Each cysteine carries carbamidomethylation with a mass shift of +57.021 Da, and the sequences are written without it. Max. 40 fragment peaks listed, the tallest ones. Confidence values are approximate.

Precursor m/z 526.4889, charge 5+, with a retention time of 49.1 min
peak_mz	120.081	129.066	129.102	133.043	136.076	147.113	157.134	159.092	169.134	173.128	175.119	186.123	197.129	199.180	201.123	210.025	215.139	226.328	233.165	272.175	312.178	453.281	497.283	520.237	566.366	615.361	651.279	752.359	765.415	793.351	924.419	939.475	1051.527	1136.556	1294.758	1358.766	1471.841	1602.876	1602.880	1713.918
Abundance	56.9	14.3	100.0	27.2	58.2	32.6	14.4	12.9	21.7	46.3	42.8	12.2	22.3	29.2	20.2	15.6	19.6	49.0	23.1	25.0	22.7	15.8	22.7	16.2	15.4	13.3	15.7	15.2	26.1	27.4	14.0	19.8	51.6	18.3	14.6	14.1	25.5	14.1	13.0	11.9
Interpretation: AGKPVICATQMLESM(+15.99)IKKPRPTR
Reliability: good
Theoretical neutral mass: 2627.4074 Da | Explained intensity: 26% | Backbone bonds with an ion: 8 of 22 | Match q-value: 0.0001 | Observed mass: 2627.408 Da | Order taken from the database: A1-G2, K3-V5, C7-Q10, S14-T22
Annotated peaks:
120.08  b3-H2O²⁺
129.07  b2
133.04  imm C(cam)
175.12  y1
453.28  b5
566.37  b6
615.36  y10²⁺
1294.76  y11-CH4SO
1358.77  y11
1471.84  y12
1602.88  y13
1713.92  y14-NH3

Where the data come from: The sample originates from Rattus norvegicus. Experimental condition: strain: Brown Norway; material: visual cortex. Proteolytic enzyme: trypsin. Mass spectrometer used: Orbitrap Exploris 480.